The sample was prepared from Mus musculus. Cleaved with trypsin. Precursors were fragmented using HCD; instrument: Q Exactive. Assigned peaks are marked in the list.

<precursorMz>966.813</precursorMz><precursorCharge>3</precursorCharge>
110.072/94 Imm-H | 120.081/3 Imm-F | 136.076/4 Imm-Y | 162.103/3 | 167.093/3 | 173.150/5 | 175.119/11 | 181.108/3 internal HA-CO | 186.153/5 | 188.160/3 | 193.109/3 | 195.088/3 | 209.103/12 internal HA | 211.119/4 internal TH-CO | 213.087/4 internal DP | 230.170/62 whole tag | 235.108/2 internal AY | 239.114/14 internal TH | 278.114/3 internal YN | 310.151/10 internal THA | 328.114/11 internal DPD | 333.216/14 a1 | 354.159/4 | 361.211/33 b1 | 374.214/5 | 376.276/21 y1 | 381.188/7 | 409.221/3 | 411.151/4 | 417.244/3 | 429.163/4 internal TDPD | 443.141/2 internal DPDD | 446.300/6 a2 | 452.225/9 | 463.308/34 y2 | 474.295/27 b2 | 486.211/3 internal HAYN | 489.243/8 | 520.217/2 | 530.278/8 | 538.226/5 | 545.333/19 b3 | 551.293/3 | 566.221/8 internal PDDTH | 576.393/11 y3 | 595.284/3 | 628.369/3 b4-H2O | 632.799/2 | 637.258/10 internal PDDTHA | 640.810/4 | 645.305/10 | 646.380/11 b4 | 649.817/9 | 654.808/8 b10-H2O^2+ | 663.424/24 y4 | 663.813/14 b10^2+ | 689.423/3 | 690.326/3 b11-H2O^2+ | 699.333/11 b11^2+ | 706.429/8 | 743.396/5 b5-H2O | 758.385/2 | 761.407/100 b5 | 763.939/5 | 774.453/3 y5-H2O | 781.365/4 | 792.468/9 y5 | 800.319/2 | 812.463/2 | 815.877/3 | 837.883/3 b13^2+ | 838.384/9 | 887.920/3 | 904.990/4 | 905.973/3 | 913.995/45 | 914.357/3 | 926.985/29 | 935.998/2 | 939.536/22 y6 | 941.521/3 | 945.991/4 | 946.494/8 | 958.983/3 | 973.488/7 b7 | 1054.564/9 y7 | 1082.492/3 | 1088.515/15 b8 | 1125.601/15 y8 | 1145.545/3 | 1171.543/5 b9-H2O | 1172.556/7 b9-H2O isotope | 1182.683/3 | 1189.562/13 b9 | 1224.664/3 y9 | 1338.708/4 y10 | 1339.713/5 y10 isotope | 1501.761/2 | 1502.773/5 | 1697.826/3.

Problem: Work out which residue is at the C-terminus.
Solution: It is lysine (K).

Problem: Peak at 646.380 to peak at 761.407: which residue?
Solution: Gap: 115.027 | Match: aspartate (D) | Residue mass: 115.027

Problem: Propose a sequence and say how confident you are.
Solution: [TMT6plex]-MIATDPDDTHAYNVADFESLSK[TMT6plex]
Certainty: very high

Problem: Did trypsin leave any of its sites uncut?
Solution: No.

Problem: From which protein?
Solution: Collagen alpha-1(XII) chain (Col12a1, Q60847), residues 1345 to 1366.

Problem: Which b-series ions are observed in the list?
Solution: b1, b2, b3, b4, b5, b7, b8, b9, b10, b11 and b13.